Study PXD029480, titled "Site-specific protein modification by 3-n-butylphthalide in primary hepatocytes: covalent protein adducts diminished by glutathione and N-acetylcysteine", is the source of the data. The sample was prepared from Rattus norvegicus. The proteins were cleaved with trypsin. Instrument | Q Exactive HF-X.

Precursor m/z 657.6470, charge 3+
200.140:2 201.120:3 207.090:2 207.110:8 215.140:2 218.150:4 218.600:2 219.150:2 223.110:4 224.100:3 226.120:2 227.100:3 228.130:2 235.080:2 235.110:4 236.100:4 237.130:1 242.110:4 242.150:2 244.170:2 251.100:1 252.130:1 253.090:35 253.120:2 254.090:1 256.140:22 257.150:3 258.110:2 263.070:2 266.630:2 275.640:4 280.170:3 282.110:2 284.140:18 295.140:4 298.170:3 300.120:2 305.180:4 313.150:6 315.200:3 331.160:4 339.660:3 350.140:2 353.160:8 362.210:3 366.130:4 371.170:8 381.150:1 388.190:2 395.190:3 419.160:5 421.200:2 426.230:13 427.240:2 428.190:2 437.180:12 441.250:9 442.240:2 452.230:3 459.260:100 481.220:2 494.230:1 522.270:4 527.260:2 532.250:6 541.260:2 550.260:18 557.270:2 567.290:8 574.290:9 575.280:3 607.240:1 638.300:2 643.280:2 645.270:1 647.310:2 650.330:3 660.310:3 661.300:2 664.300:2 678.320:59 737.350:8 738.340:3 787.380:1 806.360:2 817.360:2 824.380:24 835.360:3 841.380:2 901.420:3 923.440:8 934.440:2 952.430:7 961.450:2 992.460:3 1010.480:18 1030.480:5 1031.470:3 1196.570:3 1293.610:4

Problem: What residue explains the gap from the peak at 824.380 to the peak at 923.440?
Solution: Peak-to-peak difference 99.060; matches valine (V), residue mass 99.068.

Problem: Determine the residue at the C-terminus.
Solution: Lysine, i.e. K.

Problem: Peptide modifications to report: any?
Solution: No, nothing to report.

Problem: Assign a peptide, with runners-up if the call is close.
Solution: HDPSLQPWSVSYDPGSAK
Posterior probability: 0.99
Next best: none

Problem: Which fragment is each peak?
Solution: y2 at 218.150, y3 at 305.180, y4 at 362.210, y5 at 459.260, y6 at 574.290, y7 at 737.350, y8 at 824.380, y9 at 923.440, y10 at 1010.480, y11 at 1196.570, y12 at 1293.610, y12²⁺ at 647.310, b2 at 253.090, b3 at 350.140, b4 at 437.180, b5 at 550.260, b5²⁺ at 275.640, b6 at 678.320, b6²⁺ at 339.660, b7²⁺ at 388.190, b8 at 961.450, y2-H2O at 200.140, y2-NH3 at 201.120, y5-H2O at 441.250, y8-H2O at 806.360, y10-H2O at 992.460, y12-H2O²⁺ at 638.300, b2-H2O at 235.080, b4-H2O at 419.160, b5-H2O at 532.250, b5-H2O²⁺ at 266.630, b6-H2O at 660.310, b6-NH3 at 661.300, b9-H2O at 1030.480, b9-NH3 at 1031.470, a5 at 522.270, a6 at 650.330, internal QP at 226.120, internal LQ at 242.150, internal DPS-H2O at 282.110, internal PW at 284.140, internal DPS at 300.120, internal PGSA at 313.150, internal PWS-H2O at 353.160, internal SYD at 366.130, internal PWS at 371.170, internal PWSVS at 557.270

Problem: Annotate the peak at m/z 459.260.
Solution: The peak at m/z 459.260 belongs to y5, i.e. the last 5 residues (PGSAK), charge 1+.